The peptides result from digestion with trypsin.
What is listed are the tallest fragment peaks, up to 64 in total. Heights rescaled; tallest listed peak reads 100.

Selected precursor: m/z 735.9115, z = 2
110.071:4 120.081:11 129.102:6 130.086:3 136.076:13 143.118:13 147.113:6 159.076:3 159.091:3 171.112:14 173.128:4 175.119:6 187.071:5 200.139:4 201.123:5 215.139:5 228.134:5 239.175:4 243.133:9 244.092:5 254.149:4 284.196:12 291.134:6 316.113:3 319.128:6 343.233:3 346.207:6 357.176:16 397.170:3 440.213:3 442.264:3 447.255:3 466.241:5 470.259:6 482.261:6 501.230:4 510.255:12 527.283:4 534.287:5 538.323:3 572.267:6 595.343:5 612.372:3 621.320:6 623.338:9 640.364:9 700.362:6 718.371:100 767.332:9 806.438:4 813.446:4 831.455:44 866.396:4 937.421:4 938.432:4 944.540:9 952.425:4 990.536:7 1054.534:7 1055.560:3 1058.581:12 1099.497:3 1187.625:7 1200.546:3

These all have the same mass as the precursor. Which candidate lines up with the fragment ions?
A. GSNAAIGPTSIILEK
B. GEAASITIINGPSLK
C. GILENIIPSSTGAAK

Final answer: C, GILENIIPSSTGAAK.

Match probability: 99%
Ions assigned: y8 = 718.371, y9 = 831.455, int. LEN = 357.176, b2 = 171.112, a2 = 143.118, b5-NH3 = 510.255, y11 = 1058.581, b3 = 284.196, y10 = 944.540, b6 = 640.364, b6-NH3 = 623.338, int. LE = 243.133, y12 = 1187.625, y1 = 147.113, y1-H2O = 129.102, y4 = 346.207, int. ILEN = 470.259, y7 = 621.320, y8-H2O = 700.362, int. NI = 228.134, y6 = 534.287, int. LE-CO = 215.139, int. EN = 244.092, y2-NH3 = 201.123, b5 = 527.283, y2-H2O = 200.139, int. PSSTGA = 501.230, y9-H2O = 813.446, y5 = 447.255, a6 = 612.372, y1-NH3 = 130.086, int. TG = 159.076